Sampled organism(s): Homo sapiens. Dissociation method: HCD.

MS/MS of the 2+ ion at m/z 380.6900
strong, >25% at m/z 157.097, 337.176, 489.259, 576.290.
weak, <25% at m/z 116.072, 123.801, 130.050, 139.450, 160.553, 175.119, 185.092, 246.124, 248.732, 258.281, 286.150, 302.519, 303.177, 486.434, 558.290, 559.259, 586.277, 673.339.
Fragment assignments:
* 175.119 = y1
* 303.177 = y2
* 489.259 = y3
* 576.290 = y4
* 673.339 = y5
* 337.176 = y5^2
* 185.092 = b2
* 286.150 = y2-NH3
* 559.259 = y4-NH3
* 157.097 = a2
Candidate: SPSWQR, 99%
Modified residues: none
Theoretical neutral mass: 759.3664 Da
Precursor mass error: -1.2 ppm
Intensity explained: 88%
Precursor neutral mass: 759.365 Da
Stretches of unproven order: none